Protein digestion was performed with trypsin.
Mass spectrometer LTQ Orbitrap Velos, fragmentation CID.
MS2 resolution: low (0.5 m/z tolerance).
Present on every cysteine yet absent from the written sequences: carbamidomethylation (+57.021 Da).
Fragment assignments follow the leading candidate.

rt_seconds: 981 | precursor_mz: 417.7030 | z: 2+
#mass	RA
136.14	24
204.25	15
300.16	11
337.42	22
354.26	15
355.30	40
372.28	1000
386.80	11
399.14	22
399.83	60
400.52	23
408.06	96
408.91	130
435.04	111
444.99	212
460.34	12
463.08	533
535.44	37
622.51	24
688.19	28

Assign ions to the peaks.
372.28 y3 +PQK | 535.44 y4 +Y | 622.51 y5 +S | 300.16 b3 +[-17.0265]-QTS | 463.08 b4 +Y | 688.19 b6 +PQ | 354.26 y3-18 | 355.30 y3-17 | 444.99 b4-18 | 408.91 p-18^2 | 136.14 Imm-Y

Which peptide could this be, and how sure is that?
[-17.0265]-QTSYPQK - firm, 99%

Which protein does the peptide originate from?
DUF7907 domain-containing protein (BN1708_005952, A0A0G4MG70), residues 23 to 29 (not unique: other genes encoding it, 5).